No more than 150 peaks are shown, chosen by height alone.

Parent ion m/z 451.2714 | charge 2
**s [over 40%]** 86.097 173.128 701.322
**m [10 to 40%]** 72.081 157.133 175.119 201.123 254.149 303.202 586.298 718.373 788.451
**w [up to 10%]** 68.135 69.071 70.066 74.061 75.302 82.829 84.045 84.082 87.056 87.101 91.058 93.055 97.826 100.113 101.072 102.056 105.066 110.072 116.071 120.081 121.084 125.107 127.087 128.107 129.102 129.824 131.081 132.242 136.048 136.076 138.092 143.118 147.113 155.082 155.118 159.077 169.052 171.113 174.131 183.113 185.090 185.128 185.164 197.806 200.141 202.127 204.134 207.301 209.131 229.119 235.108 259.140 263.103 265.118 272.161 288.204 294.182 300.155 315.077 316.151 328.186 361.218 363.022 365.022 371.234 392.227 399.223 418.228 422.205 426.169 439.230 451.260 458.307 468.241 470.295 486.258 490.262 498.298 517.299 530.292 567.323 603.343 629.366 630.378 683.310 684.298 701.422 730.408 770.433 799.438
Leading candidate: LSALVDVGK
Confidence: high, 99%
Elemental formula: C40H72N10O13
Mass error: +0.2 ppm
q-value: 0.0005
From protein: Nitrite reductase (nirS, P24474)
Taxon: Pseudomonas aeruginosa
Neutral mass: 900.528 Da
What each peak is: 147.113 y1, 204.134 y2, 303.202 y3, 418.228 y4, 517.299 y5, 630.378 y6, 701.422 y7, 788.451 y8, 201.123 b2, 272.161 b3, 129.102 y1-H2O, 770.433 y8-H2O, 183.113 b2-H2O, 254.149 b3-H2O, 173.128 a2, 131.081 int SA-CO, 157.133 int AL-CO, 159.077 int SA, 185.128 int AL, 328.186 int LVD, 399.223 int ALVD, 72.081 immonium V, 84.082 immonium K-NH3, 86.097 immonium L/I, 87.101 immonium L/I+i, 174.131 a2+i, 202.127 b2+i

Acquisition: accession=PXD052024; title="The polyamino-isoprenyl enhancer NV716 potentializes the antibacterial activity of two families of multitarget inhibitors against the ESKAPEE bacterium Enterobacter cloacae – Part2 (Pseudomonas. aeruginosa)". The origin of the sample is Pseudomonas aeruginosa BWHPSA046. Sample details: strain: PAO1; material: total cell lysate; extract: streptavidin enrichment of desthiobiotin-clicked proteins. Digestion enzyme: trypsin. Run on Q Exactive Plus. Fragments with a clear isotope pattern were recalculated as singly charged ions.